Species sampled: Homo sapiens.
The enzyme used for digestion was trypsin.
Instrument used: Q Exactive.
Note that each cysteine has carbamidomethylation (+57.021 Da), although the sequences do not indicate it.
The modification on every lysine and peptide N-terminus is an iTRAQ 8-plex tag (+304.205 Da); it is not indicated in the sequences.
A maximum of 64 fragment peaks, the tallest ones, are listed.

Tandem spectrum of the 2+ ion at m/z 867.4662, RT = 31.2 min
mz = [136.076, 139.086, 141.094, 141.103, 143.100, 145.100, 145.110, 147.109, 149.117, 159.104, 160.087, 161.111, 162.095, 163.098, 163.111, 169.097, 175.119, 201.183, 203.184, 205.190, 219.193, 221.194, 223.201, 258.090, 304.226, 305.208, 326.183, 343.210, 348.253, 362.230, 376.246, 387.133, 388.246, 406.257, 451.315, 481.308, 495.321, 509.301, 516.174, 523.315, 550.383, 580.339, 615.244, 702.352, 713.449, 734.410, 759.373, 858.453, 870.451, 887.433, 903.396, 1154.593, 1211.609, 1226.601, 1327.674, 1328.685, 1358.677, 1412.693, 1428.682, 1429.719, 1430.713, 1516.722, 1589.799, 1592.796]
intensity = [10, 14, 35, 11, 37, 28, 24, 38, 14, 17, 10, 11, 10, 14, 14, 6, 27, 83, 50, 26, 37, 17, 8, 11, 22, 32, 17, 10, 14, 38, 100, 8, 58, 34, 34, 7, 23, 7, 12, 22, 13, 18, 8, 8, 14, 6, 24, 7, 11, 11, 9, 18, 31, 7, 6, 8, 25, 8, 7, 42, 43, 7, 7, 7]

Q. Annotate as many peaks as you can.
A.
376.25 → b1
1211.61 → y14
175.12 → y1
1358.68 → y15
759.37 → y9
495.32 → a2
523.32 → b2
1154.59 → y13
580.34 → b3
326.18 → y3-NH3
348.25 → a1
887.43 → y10
343.21 → y3
702.35 → y8
858.45 → p-H2O^2
734.41 → b5

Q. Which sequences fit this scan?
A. AFGPGLQGGSAGSPAR
Certainty: secure, 99%

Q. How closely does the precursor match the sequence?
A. The calculated m/z is 867.4654, so the error is +0.9 ppm.

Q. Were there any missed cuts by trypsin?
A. The peptide contains none.

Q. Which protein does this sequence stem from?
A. Filamin-A (FLNA, P21333), residues 1072 to 1087.